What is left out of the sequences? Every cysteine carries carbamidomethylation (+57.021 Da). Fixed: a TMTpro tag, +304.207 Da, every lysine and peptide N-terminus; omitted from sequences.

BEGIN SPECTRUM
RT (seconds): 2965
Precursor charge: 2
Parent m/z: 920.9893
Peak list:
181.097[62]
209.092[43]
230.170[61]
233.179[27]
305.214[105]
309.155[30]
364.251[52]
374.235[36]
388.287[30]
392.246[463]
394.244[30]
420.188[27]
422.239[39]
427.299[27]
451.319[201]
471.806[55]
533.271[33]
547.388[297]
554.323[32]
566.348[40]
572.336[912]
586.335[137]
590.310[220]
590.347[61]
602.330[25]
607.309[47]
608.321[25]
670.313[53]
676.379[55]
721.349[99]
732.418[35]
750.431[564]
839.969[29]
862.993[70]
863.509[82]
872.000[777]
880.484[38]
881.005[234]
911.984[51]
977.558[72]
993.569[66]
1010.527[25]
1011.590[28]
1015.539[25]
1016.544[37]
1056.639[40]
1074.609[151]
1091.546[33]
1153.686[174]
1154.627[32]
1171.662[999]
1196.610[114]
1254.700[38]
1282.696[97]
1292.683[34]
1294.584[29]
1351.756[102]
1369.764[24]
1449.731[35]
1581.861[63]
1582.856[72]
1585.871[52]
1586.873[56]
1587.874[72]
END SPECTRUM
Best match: SPT(+79.97)PPNLPSDK - 99%
Modifications: phosphorylation on T3; Chemical formula: C66[13C]14H132N15[15N]4O27P; Calculated monoisotopic mass: 1839.9629 Da; Mass error: +0.6 ppm; Intensity explained: 68%; Bonds covered: 8 of 10; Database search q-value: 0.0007; Protein's organism: Homo sapiens; Precursor neutral mass: 1839.964 Da; Stretches of unproven order: P2-T3, P8-S9
Marked peaks: 305.214 is cleaved tag; 309.155 is internal PPN; 364.251 is a1; 392.246 is b1; 422.239 is internal PPNL; 451.319 is y1; 566.348 is y2; 572.336 is b3-98; 586.335 is y8^2; 670.313 is b3; 676.379 is y10-98^2; 732.418 is y4-18; 750.431 is y4; 863.509 is y5; 872.000 is prec-98^2; 880.484 is b6-98; 911.984 is prec-18^2; 977.558 is y6; 993.569 is b7-98; 1074.609 is y7; 1091.546 is b7; 1154.627 is y8-17; 1171.662 is y8; 1254.700 is y9-98; 1292.683 is b10-98; 1351.756 is y10-98; 1449.731 is y10

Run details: In terms of species, the sample is from Homo sapiens. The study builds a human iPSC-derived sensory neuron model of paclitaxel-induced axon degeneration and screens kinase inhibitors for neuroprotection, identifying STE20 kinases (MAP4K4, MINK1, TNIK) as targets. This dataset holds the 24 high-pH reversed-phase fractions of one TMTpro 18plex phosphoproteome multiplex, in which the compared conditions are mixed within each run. The digest was prepared with trypsin. For these measurements the instrument was Orbitrap Ascend and fragmentation was done by HCD.